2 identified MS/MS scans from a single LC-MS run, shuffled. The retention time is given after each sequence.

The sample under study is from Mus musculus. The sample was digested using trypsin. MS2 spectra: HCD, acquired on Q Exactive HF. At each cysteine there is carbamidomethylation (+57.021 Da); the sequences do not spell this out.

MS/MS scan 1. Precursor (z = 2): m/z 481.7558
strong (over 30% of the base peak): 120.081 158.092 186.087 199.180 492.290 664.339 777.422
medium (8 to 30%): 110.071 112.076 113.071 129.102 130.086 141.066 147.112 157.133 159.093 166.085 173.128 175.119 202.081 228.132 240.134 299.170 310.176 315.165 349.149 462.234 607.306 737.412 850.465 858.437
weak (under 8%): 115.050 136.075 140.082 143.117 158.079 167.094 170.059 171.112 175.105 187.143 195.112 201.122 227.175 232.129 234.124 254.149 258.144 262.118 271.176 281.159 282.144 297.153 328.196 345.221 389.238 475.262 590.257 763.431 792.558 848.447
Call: NALGDFGIR, probability 99%
Fragment annotation: imm. F at 120.081, int. LG-CO at 143.117, a2 at 158.092, a2 isotope at 159.093, int. LG at 171.112, y1 at 175.119, b2 at 186.087, a3 at 271.176, b3-H2O at 281.159, b3-NH3 at 282.144, b3 at 299.170, y3-NH3 at 328.196, y3 at 345.221, y4-NH3 at 475.262, y4 at 492.290, y6 at 664.339, y7 at 777.422
Recorded at 20.9 min

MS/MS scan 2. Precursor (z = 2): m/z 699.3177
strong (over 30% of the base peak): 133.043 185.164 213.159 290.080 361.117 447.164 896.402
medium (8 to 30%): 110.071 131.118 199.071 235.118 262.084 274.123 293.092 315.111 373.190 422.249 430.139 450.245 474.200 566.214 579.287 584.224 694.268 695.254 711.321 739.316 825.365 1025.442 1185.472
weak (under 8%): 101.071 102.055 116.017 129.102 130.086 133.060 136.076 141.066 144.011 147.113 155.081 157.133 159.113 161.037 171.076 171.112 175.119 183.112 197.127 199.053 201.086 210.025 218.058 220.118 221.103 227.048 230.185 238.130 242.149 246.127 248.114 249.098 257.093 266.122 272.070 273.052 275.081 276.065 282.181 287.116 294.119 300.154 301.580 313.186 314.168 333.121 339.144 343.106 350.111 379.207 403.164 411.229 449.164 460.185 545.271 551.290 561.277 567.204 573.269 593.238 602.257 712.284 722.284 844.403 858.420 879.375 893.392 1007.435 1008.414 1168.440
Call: VLCEALQHPGCN, probability 99%
Fragment annotation: imm. Q at 101.071, imm. E at 102.055, imm. H at 110.071, imm. C(cam) at 133.043, y1 at 133.060, int. PG at 155.081, a2 at 185.164, int. EA at 201.086, b2 at 213.159, int. GC at 218.058, int. HP at 235.118, int. QH-CO at 238.130, int. LQ at 242.149, int. LC-CO at 246.127, int. CE-CO at 262.084, int. QH at 266.122, int. CE-H2O at 272.070, int. LC at 274.123, y2-H2O at 275.081, y2-NH3 at 276.065, int. CE at 290.080, y2 at 293.092, int. ALQ at 313.186, int. EAL at 314.168, int. PGC at 315.111, int. CEA-H2O at 343.106, y3 at 350.111, int. CEA at 361.117, b3 at 373.190, int. LQH at 379.207, int. LCE at 403.164, y4-NH3 at 430.139, y4 at 447.164, int. ALQH at 450.245, int. LCEA at 474.200, a5 at 545.271, b5 at 573.269, y5 at 584.224, y10++ at 593.238, y6-NH3 at 695.254, y6 at 712.284, y7 at 825.365, y8-NH3 at 879.375, y8 at 896.402, y9-H2O at 1007.435, y9-NH3 at 1008.414, y9 at 1025.442, y10-NH3 at 1168.440, y10 at 1185.472
Recorded at 15.7 min